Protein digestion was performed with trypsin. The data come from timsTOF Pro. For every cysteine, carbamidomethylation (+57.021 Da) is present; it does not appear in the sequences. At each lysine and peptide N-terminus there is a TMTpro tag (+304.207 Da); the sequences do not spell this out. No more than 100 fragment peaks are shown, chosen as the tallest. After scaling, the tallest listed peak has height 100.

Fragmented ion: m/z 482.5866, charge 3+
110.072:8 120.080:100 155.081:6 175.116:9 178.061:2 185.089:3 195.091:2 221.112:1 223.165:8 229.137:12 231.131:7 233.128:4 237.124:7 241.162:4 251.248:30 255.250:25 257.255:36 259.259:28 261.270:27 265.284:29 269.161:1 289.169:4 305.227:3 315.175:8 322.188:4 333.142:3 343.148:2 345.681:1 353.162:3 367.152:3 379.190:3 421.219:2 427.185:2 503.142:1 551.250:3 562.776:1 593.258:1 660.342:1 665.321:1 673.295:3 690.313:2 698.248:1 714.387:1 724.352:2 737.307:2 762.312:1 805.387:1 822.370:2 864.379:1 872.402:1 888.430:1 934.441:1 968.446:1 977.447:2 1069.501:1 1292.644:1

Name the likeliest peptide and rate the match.
FATDRNDFR
Probability correct: 0.95
Other possibilities: none

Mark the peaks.
y1 (175.116) | y4 (551.250) | y6 (822.370) | b7²⁺ (562.776) | y5-NH3 (690.313) | Imm-F (120.080)

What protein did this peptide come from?
Mitochondrial import receptor subunit TOM6 homolog (Tomm6, A0A061IPA8), residues 34 to 42 (other genes whose proteins hold it: 1).